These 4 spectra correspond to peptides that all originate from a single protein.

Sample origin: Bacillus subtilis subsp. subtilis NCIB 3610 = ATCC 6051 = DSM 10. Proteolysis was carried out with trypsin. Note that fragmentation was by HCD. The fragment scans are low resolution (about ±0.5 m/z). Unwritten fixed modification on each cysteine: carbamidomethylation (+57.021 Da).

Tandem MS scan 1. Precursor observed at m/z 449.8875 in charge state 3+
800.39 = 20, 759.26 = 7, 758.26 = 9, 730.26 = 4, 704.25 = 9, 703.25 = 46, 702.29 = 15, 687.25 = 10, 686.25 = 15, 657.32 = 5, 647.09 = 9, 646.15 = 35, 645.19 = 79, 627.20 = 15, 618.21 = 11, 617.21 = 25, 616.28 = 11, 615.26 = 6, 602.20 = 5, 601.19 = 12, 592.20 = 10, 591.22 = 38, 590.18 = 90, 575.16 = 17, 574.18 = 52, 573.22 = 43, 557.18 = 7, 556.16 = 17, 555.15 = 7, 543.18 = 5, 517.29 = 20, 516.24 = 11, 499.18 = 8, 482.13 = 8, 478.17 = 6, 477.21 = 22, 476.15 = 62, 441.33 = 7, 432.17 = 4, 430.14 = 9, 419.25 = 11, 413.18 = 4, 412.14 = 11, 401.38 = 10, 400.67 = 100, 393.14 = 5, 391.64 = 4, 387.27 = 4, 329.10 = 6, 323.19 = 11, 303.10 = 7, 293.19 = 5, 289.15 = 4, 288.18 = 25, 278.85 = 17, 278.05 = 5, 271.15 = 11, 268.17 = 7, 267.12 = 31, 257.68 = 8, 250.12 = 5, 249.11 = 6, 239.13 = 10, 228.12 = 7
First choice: HEYSGALNGMLR
Confidence in the match: 99%
Peak identities:
288.18,y2
419.25,y3
476.15,y4
590.18,y5
703.25,y6
267.12,b2
430.14,b3
517.29,b4
574.18,b5
645.19,b6
323.19,b6 2+
758.26,b7
271.15,y2-NH3
249.11,b2-H2O
412.14,b3-H2O
499.18,b4-H2O
556.16,b5-H2O
627.20,b6-H2O
239.13,a2 or y4 2+
413.18,b3-H2O isotope
477.21,y4 isotope
557.18,b5-H2O isotope
575.16,b5 isotope
591.22,y5 isotope
646.15,b6 isotope
704.25,y6 isotope

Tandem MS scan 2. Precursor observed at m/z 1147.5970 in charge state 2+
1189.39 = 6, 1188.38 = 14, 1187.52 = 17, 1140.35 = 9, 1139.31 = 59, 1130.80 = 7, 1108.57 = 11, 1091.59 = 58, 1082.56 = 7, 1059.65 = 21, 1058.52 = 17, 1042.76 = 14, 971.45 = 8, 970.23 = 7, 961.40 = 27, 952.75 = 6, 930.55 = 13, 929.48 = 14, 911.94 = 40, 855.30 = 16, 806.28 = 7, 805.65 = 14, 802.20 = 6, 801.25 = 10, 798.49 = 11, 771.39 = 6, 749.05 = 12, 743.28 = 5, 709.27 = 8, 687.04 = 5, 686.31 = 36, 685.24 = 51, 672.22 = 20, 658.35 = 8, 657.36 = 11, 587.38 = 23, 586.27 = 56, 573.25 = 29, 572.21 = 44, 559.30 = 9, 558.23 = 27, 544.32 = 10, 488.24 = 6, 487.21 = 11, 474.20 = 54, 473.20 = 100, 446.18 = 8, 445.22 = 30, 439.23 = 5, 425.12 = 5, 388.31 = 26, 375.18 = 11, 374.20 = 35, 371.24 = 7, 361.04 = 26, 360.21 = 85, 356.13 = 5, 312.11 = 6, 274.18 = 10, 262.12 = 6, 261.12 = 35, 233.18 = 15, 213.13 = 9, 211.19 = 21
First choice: IPYVLVLGDHEEQENAVNVR
Confidence in the match: 99%
Peak identities:
274.18,y2
388.31,y3
487.21,y4
558.23,y5
672.22,y6
801.25,y7
929.48,y8
1058.52,y9
1187.52,y10
749.05,y13 2+
805.65,y14 2+
911.94,y16 2+
1042.76,y18 2+
211.19,b2
374.20,b3
473.20,b4
586.27,b5
685.24,b6
798.49,b7
371.24,y3-NH3
356.13,b3-H2O
445.22,a4
657.36,a6
855.30,b8 or y15 2+
375.18,b3 isotope
559.30,y5 isotope
587.38,b5 isotope
802.20,y7 isotope
1188.38,y10 isotope

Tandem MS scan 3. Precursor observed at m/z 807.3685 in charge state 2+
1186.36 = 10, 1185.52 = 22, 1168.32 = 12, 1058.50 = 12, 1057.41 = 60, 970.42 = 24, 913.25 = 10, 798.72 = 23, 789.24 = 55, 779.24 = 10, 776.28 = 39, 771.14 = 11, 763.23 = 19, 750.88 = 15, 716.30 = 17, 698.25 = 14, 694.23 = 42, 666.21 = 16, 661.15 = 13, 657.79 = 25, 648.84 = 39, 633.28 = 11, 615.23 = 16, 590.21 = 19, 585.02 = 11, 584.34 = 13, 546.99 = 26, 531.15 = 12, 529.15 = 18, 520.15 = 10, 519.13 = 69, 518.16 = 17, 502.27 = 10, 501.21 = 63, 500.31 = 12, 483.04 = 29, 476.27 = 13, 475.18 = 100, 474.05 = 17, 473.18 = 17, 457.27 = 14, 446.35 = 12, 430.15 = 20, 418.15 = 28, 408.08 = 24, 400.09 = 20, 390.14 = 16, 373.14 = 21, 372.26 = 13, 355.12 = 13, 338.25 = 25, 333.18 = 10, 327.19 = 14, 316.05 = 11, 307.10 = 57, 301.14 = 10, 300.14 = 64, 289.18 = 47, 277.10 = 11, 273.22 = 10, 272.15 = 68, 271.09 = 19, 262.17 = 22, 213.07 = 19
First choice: LWEQSGHWDHYR
Confidence in the match: 99%
Peak identities:
338.25,y2
475.18,y3
590.21,y4
776.28,y5
913.25,y6
970.42,y7
1057.41,y8
1185.52,y9
657.79,y10 2+
750.88,y11 2+
300.14,b2
272.15,a2
457.27,y6 2+ or y3-H2O
476.27,y3 isotope
1058.50,y8 isotope
1186.36,y9 isotope

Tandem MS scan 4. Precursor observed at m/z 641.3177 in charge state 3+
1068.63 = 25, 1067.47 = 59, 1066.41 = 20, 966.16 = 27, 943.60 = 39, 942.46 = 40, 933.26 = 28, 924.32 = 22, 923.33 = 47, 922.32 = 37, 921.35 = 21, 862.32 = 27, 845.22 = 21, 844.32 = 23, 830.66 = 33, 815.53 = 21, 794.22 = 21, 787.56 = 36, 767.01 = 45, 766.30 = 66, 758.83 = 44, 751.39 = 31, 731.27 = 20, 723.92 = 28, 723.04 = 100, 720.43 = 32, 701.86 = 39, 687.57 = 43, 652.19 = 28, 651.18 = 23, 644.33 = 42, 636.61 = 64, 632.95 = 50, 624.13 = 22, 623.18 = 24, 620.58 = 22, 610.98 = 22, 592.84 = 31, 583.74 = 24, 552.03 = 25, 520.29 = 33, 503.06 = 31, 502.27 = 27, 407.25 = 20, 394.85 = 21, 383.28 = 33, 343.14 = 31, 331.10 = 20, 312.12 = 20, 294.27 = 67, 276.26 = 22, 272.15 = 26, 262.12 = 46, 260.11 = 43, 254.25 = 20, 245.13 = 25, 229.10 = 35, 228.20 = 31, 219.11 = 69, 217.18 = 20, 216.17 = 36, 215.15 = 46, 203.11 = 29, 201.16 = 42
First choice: FAMKPMNCPGHMLIFK
Confidence in the match: 99%
Peak identities:
294.27,y2
407.25,y3
520.29,y4
651.18,y5
394.85,y6 2+
942.46,y8
552.03,y9 2+
723.04,y12 2+
219.11,b2
636.61,b11 2+
701.86,b12 2+
758.83,b13 2+
276.26,y2-H2O
502.27,y4-H2O

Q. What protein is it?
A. Threonine--tRNA ligase 2 (thrZ, P18256).

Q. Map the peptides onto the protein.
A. LWEQSGHWDHYR (305-316), FAMKPMNCPGHMLIFK (329-344), HEYSGALNGMLR (366-377), IPYVLVLGDHEEQENAVNVR (591-610).

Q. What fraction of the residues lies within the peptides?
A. They account for 60 of the protein's 638 residues (9%).